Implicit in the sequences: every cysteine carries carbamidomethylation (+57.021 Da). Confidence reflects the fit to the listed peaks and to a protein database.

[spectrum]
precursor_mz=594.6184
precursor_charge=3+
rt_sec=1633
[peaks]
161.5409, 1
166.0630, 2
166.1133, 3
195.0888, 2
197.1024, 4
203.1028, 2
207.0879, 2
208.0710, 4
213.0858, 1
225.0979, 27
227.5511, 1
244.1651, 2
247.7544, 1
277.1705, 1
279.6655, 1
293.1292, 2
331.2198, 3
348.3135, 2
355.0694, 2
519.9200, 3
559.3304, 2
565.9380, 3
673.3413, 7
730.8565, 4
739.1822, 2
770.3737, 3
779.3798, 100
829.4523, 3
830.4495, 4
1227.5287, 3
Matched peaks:
331.2198  y2 +RR
166.1133  y2^2
559.3304  y4 +LD
673.3413  y11^2
730.8565  y12^2 +D
519.9200  y13^3 +P
225.0979  b2 +SH
770.3737  y13-H2O^2
207.0879  b2-H2O
197.1024  a2
213.0858  internal PD
Possible identities:
* SHPDLTQEEADLDRR: 80%
* SHPDLTEQEADLDRR: 10%
These differ by one swap of neighbours.
Neutral mass: 1780.833 Da

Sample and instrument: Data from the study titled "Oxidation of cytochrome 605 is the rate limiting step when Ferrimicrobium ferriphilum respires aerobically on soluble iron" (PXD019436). The sample was sourced from Ferrimicrobium acidiphilum DSM 19497. Sample conditions: strain: DSM 19497; material: cells. Enzyme: trypsin. Measured on Orbitrap Fusion (HCD).